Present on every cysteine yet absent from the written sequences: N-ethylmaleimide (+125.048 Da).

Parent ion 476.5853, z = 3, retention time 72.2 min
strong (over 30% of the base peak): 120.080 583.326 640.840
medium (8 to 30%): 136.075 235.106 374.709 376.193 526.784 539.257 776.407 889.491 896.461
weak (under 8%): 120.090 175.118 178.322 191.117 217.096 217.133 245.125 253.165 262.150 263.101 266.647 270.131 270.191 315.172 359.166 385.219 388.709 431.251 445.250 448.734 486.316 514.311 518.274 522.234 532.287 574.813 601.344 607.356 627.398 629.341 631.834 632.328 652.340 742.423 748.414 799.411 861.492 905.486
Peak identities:
175.118  y1 +R
262.150  y2 +S
539.257  y4 +YN
270.131  y4²⁺
652.340  y5 +L
799.411  y6 +F
896.461  y7 +P
448.734  y7²⁺
583.326  y9²⁺ +LR
640.840  y10²⁺ +D
263.101  b2 +FD
532.287  b4 +LR
266.647  b4²⁺
629.341  b5 +P
315.172  b5²⁺
776.407  b6 +F
388.709  b6²⁺
889.491  b7 +L
445.250  b7²⁺
526.784  b8²⁺ +Y
245.125  y2-NH3
359.166  y3-NH3
522.234  y4-NH3
574.813  y9-NH3²⁺
631.834  y10-H2O²⁺
632.328  y10-NH3²⁺
235.106  a2
601.344  a5
748.414  a6
861.492  a7
270.191  internal LR
385.219  internal DLR
514.311  internal LRPF
120.080  F immonium
136.075  Y immonium
Possible peptides: {"FDLRPFLYNSR": "secure"}
Modifications: none
Theoretical neutral mass: 1426.7357 Da
Mass error: -1.2 ppm
Observed mass: 1426.734 Da

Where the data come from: The study's record names Yarrowia lipolytica and Rhodotorula toruloides. Sample conditions: strain: IFO0880; material: cells; method: label-free data-dependent acquisition, Orbitrap Fusion Lumos. Proteins were subjected to digestion with trypsin. Precursor fragmentation: HCD.